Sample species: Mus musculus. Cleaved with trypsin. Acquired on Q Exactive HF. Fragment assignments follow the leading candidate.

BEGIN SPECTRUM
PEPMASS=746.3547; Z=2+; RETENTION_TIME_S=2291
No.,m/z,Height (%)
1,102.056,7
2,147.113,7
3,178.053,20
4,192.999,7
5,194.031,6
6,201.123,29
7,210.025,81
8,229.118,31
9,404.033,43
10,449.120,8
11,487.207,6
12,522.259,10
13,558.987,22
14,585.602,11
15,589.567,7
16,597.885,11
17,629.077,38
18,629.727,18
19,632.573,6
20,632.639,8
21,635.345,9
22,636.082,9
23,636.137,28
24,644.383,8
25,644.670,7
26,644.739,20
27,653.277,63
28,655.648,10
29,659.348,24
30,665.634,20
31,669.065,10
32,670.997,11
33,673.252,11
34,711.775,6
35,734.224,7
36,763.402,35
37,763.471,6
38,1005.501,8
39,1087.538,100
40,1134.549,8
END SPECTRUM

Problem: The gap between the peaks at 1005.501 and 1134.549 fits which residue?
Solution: They sit 129.048 apart, and that matches glutamate (E) (residue mass 129.043).

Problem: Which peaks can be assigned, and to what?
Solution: 147.113 = y1 +K, 522.259 = y4 +DM[Oxidation]I, 635.345 = y5 +I, 763.402 = y7 +GA, 1005.501 = y9 +NQ, 1134.549 = y10 +E, 229.118 = b2 +VE, 487.207 = b4 +EE, 201.123 = a2, 102.056 = E immonium

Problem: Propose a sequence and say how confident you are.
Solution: VEEENQGAIDM[Oxidation]IK
Probability correct: 99%
Other contenders: none found

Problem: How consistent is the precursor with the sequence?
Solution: The m/z should be 746.3534 in theory, so the error is +1.7 ppm.

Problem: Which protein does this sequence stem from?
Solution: Cytospin-B (Specc1, Q5SXY1), residues 497 to 509.

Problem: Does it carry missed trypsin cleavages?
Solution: No site was missed.